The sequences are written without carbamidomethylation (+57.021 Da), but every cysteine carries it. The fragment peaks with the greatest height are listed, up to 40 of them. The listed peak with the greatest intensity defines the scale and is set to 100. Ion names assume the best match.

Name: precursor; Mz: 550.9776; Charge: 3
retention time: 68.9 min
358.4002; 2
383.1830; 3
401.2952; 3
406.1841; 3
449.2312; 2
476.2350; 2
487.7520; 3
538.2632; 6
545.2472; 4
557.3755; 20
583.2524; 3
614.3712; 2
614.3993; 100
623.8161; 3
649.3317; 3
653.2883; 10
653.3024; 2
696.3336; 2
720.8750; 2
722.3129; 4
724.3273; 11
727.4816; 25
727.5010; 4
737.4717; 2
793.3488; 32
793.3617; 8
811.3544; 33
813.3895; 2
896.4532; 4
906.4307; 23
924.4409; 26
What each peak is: 557.3755 y5, 614.3993 y6 +G, 727.4816 y7 +I, 538.2632 b5, 653.2883 b6 +D, 724.3273 b7 +A, 811.3544 b8 +S, 406.1841 b8^2+, 924.4409 b9 +L, 793.3488 b8-H2O, 906.4307 b9-H2O, 696.3336 a7
Leading candidate: LHASEDASLIGGVIIR, probability 0.90
Modified residues: none
Calculated monoisotopic mass: 1649.9101 Da
Precursor mass error: +0.5 ppm
Explained intensity: 83%
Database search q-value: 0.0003
Observed mass: 1649.911 Da
Order not shown by the fragments: L1-E5, G12-R16

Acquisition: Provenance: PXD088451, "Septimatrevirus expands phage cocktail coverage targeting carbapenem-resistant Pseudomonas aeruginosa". Proteolytic enzyme: trypsin. For these measurements the instrument was timsTOF HT.